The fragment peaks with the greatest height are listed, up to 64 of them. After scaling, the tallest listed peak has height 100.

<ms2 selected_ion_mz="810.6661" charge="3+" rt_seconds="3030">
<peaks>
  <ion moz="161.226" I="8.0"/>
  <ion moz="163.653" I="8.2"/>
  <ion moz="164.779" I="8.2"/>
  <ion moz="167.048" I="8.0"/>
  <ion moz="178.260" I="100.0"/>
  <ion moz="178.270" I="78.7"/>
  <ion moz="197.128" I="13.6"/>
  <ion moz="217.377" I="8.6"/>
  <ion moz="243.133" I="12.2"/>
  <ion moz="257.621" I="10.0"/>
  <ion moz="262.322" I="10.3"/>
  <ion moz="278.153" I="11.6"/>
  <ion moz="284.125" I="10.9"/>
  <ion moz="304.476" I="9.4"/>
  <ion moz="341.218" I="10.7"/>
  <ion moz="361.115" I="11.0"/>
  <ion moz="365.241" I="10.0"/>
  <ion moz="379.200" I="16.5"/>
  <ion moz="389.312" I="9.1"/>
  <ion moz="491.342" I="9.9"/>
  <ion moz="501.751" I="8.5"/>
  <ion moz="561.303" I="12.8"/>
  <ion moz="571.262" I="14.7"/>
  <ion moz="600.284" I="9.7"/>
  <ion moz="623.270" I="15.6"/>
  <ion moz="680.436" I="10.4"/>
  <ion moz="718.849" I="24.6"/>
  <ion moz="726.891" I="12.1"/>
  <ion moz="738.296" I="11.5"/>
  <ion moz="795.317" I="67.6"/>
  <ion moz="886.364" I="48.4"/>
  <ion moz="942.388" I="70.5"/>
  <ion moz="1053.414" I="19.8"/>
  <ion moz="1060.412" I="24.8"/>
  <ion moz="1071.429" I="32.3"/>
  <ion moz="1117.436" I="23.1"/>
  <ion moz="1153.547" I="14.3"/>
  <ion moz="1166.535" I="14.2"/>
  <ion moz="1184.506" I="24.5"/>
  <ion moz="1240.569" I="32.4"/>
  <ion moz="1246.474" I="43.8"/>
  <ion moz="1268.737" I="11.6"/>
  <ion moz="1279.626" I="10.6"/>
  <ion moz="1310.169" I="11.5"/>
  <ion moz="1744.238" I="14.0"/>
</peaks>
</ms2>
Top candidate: GGGVHYEDAC[Propionamide]GELEFGDDETMK, medium
Measured neutral mass: 2428.976 Da
Marked peaks: 942.388 is y8, 795.317 is y7, 886.364 is b9, 1246.474 is b12, 1071.429 is y9, 1060.412 is b10, 1184.506 is y10, 1117.436 is b11, 1053.414 is y9-H2O, 379.200 is y3, 623.270 is y5, 571.262 is b6, 243.133 is int(EL), 278.153 is y2, 738.296 is y6, 361.115 is int(DAC[Propionamide])

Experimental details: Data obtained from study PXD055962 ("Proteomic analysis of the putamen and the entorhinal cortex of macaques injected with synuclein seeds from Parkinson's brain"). Baboons were injected in the striatum with small or large alpha-synuclein proteopathic seeds purified from Parkinson's disease brains to study prion-like spreading in primates. Proteomics of the putamen (local) and entorhinal cortex (distant) was performed to assess temporal and spatial responses to seed injection. Putamen and entorhinal cortex patches lysed in RIPA; 5 µg protein short SDS-PAGE, in-gel trypsin digestion, peptide extraction; label-free LC-MS/MS on Orbitrap Fusion Lumos. Sample details: organism: Papio (baboon). Cleavage enzyme: trypsin. Acquired on Orbitrap Fusion Lumos with HCD.